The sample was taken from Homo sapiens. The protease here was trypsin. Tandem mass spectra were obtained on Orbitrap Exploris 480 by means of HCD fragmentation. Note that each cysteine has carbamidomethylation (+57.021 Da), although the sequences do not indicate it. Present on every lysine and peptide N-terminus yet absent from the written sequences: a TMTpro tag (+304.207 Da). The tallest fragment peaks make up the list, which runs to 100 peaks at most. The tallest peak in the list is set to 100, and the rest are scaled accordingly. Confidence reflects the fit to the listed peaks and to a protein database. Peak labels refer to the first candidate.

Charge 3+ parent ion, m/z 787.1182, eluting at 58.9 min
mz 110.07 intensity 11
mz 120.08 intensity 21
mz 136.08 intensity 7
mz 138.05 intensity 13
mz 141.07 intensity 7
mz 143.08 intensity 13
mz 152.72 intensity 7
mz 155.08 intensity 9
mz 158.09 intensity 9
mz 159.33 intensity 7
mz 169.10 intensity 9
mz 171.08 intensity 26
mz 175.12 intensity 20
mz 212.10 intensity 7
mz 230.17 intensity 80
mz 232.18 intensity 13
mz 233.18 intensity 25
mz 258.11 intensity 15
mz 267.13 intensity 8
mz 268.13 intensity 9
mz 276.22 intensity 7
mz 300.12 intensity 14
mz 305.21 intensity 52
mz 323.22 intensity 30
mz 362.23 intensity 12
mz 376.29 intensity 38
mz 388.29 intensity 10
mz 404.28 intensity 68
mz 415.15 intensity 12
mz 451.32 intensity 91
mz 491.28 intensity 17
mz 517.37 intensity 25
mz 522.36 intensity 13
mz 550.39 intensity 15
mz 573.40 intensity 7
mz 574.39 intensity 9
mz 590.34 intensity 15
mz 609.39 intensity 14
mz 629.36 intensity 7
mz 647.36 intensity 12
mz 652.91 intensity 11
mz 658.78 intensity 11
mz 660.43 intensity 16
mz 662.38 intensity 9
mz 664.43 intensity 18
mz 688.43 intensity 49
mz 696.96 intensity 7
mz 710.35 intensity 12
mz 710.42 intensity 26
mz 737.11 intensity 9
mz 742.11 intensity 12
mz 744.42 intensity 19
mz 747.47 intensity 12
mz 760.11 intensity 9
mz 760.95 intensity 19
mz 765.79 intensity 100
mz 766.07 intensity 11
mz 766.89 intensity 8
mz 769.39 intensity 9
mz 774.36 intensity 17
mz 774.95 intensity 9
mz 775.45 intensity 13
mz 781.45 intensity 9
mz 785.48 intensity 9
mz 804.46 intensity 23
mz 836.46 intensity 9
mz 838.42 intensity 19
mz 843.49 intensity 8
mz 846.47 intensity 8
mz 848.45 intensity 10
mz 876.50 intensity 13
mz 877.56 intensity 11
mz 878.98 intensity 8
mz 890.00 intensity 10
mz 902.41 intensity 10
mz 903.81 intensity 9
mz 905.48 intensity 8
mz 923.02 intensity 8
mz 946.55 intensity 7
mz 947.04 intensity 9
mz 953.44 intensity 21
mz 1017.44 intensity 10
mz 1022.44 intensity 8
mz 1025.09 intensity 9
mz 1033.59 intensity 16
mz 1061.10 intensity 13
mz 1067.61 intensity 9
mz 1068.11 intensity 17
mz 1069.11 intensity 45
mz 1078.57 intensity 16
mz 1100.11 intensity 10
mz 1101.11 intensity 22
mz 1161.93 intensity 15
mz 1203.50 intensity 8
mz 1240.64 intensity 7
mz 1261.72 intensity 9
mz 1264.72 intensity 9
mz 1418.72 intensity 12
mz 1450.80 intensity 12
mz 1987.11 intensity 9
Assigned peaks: 765.79 = precursor-CH4SO³⁺; 451.32 = y1; 404.28 = b1; 305.21 = intact tag; 688.43 = b4; 376.29 = a1; 710.42 = b8²⁺; 517.37 = b2; 804.46 = y9-CH4SO²⁺; 664.43 = y3; 660.43 = a4; 1078.57 = y7-CH4SO; 550.39 = y2; 609.39 = b6²⁺; 775.45 = b9²⁺+i; 747.47 = y4-CH4SO; 652.91 = b7²⁺; 774.95 = b9²⁺; 836.46 = y9²⁺; 781.45 = precursor-NH3³⁺; 785.48 = b5; 574.39 = b3; 905.48 = b11²⁺
Possible peptides: {"VLGNPKSDEM(+15.99)NVK": "99%"}
Monoisotopic mass: 2358.3399 Da | Error: -3.0 ppm | Intensity explained: 39% | Bonds covered: 12 of 12 | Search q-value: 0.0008 | Taxon: Homo sapiens | Order not fixed by the main ion series: none